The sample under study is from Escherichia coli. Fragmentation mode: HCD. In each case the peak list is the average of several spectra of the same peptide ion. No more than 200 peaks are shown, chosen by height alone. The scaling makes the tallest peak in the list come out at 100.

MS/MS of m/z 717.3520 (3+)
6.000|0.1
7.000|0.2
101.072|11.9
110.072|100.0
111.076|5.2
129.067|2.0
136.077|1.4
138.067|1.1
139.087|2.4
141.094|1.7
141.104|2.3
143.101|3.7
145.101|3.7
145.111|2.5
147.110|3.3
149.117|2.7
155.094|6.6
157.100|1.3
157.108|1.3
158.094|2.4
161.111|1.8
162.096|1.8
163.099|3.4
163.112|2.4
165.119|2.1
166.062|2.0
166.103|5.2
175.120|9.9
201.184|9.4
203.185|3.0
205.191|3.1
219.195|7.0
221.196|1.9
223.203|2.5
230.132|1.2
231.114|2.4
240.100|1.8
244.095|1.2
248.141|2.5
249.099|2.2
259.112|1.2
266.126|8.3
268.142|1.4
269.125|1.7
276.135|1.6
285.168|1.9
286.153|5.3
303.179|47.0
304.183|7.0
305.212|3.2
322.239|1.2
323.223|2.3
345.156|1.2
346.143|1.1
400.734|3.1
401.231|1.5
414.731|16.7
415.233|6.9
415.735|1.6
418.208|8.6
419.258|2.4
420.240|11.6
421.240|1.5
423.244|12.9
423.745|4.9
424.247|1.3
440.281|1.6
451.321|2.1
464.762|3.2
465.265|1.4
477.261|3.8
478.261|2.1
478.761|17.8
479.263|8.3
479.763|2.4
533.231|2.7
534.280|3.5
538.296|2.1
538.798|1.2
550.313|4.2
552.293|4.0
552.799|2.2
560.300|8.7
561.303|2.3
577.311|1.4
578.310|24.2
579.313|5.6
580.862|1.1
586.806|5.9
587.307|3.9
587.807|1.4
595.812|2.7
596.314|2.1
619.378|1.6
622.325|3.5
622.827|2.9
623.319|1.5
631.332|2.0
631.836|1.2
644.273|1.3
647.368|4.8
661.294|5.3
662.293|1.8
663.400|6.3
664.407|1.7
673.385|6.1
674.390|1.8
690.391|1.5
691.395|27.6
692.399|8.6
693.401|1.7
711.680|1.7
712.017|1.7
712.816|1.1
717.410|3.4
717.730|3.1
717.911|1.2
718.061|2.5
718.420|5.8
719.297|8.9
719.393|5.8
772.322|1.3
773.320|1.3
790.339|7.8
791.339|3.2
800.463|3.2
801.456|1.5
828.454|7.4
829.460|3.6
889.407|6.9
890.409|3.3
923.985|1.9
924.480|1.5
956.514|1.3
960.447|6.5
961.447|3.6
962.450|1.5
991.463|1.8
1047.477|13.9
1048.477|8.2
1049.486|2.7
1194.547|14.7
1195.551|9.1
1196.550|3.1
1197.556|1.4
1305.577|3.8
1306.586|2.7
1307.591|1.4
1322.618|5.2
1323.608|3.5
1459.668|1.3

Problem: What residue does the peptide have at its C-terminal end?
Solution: Arginine (R).

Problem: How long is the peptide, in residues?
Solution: Length: 16 residues.

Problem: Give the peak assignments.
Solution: imm(Q) 101.072, imm(H) 110.072, imm(H) isotope 111.076, y1-H2O+ 157.108, y1-NH3+ 158.094, y1+ 175.120, int. QD 244.095, int. QF-CO 248.141, int. HQ 266.126, int. QF 276.135, y2-H2O+ 285.168, y2-NH3+ 286.153, y2+ 303.179, y2+ isotope 304.183, cleaved tag 305.212, b5++ 414.731, b5++ isotope 415.233, b5++ 2nd isotope 415.735, y3+ 418.208, b1+ 420.240, b1+ isotope 421.240, b2+ 477.261, b2+ isotope 478.261, b6++ 478.761, b6++ isotope 479.263, b6++ 2nd isotope 479.763, y4+ 533.231, a3+ 550.313, b7++ 552.293, b7++ isotope 552.799, b3-H2O+ 560.300, b3-H2O+ isotope 561.303, b3+ 578.310, b3+ isotope 579.313, b8-H2O++ 586.806, b8-H2O++ isotope 587.307, b8-H2O++ 2nd isotope 587.807, b8++ 595.812, b8++ isotope 596.314, b9-H2O++ 622.325, b9-H2O++ isotope 622.827, b9-H2O++ 2nd isotope 623.319, b9++ 631.332, b9++ isotope 631.836, y5-NH3+ 644.273, y5+ 661.294, y5+ isotope 662.293, a4+ 663.400, a4+ isotope 664.407, b4-H2O+ 673.385, b4-H2O+ isotope 674.390, b4+ 691.395, b4+ isotope 692.399, b4+ 2nd isotope 693.401, parent-NH3+++ 711.680, parent-NH3+++ isotope 712.017, y6-H2O+ 772.322, y6-NH3+ 773.320, y6+ 790.339, y6+ isotope 791.339, a5+ 800.463, a5+ isotope 801.456, b5+ 828.454, b5+ isotope 829.460, y7+ 889.407, y7+ isotope 890.409, b6+ 956.514, y8+ 960.447, y8+ isotope 961.447, y8+ 2nd isotope 962.450, y9+ 1047.477, y9+ isotope 1048.477, y9+ 2nd isotope 1049.486, y10+ 1194.547, y10+ isotope 1195.551, y10+ 2nd isotope 1196.550, y10+ 3rd isotope 1197.556, y11-NH3+ 1305.577, y11-NH3+ isotope 1306.586, y11-NH3+ 2nd isotope 1307.591, y11+ 1322.618, y11+ isotope 1323.608, y12+ 1459.668

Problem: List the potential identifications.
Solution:
1. (+304.21)-DGTIHQFSAVEQDDQR | 99%

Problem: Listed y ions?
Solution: y1, y2, y3, y4, y5, y6, y7, y8, y9, y10, y11 and y12.

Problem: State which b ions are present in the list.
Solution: b1, b2, b3, b4, b5, b6, b7, b8 and b9.

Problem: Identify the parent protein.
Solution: Outer-membrane lipoprotein carrier protein (lolA, P61316), residues 155 to 170.